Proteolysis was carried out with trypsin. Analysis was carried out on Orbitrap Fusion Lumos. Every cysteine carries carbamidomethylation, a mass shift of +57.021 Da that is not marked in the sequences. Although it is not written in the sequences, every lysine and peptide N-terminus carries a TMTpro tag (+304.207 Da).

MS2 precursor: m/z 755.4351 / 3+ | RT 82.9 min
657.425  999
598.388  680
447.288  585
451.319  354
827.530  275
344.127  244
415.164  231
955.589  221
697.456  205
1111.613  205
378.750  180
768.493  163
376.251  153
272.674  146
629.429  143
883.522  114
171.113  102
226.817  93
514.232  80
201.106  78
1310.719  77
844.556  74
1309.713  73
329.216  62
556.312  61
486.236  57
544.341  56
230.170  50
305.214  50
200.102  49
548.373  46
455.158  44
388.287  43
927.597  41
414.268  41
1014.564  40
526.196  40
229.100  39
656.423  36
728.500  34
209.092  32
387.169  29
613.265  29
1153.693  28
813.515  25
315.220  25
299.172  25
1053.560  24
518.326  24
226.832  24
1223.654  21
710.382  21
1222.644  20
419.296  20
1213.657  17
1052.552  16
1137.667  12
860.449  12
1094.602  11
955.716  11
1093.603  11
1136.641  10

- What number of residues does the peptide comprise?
  Number of residues: 16.

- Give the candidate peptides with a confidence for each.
  AAPIVAQPTPMDAVFK
Assignment confidence: 99%

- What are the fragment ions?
  657.43 → b4+
598.39 → y2+
447.29 → b2+
451.32 → y1+
827.53 → b6+
344.13 → internal PMD
415.16 → internal PMDA
955.59 → b7+
697.46 → y3+
1111.61 → y7+
768.49 → y4+
376.25 → b1+
629.43 → a4+
883.52 → y5+
171.11 → internal VA
514.23 → internal PMDAV
201.11 → internal PM-CO
1310.72 → y9+ isotope
1309.71 → y9+
556.31 → y7++
544.34 → b3+
305.21 → intact tag
200.10 → internal AQ
927.60 → a7+
1014.56 → y6+
229.10 → internal PM
613.27 → internal PTPMDA
1153.69 → b9+
299.17 → internal VAQ
710.38 → y10-H2O++
419.30 → a2+
1094.60 → y7-H2O+ isotope
1093.60 → y7-H2O+

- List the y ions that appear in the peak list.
  y1, y2, y3, y4, y5, y6, y7 and y9.

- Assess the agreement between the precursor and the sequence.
  The m/z calculates to 755.4371, so the error is -2.7 ppm.

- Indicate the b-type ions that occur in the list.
  b1, b2, b3, b4, b6, b7 and b9.

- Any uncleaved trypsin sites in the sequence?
  None.